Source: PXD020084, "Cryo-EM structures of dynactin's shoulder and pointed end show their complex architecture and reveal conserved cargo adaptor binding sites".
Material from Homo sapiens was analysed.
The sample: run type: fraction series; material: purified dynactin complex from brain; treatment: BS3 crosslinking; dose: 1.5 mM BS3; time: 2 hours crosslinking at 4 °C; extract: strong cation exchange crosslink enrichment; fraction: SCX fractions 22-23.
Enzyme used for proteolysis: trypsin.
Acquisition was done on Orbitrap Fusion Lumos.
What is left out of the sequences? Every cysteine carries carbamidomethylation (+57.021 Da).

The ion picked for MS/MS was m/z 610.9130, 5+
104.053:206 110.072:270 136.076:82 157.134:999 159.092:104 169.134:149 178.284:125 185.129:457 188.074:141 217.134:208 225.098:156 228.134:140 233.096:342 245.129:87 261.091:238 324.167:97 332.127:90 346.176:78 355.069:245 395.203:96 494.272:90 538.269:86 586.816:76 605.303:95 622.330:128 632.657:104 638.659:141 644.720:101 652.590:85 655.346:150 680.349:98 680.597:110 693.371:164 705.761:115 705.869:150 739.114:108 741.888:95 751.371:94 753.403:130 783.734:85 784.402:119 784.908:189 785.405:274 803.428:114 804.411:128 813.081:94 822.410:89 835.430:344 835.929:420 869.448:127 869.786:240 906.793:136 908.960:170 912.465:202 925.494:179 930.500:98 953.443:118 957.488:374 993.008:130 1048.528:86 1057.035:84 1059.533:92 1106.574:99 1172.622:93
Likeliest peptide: ALMEAVSHVQAPFTSATHLEHVRPM[Oxidation]FK (confident)
Molecular formula: C136H212N38O38S2
Precursor error: +0.7 ppm
Matched intensity: 71%
Cleavages seen: 17 of 26
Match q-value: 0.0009
Source protein: Brefeldin A-inhibited guanine nucleotide-exchange protein 1 (ARFGEF1, Q9Y6D6)
Location: 924-950
Taxon: Homo sapiens
Measured neutral mass: 3049.529 Da
Stretches of unproven order: A1-L2, A5-S7, S15-A16, H21-R23, P24-K27
Assigned peaks: {"538.269": "y4", "930.500": "y7", "1059.533": "y8", "1172.622": "y9", "586.816": "y9++", "655.346": "y10++", "705.869": "y11++", "784.908": "y13++", "835.430": "y14++", "908.960": "y15++", "957.488": "y16++", "638.659": "y16+++", "993.008": "y17++", "1057.035": "y18++", "1106.574": "y19++", "783.734": "y20+++", "869.448": "y23+++", "912.465": "y24+++", "185.129": "b2", "803.428": "y14-CH4SO++", "925.494": "y16-CH4SO++", "1048.528": "b10-H2O", "157.134": "a2", "217.134": "internal-PF-CO", "225.098": "internal-SH", "228.134": "internal-VQ", "233.096": "internal-ME-CO", "245.129": "internal-PF", "261.091": "internal-ME", "324.167": "internal-VSH", "332.127": "internal-MEA", "346.176": "internal-PFT", "395.203": "internal-AVSH", "104.053": "Imm-M", "110.072": "Imm-H", "785.405": "y13++ isotope", "835.929": "y14++ isotope", "869.786": "y23+++ isotope"}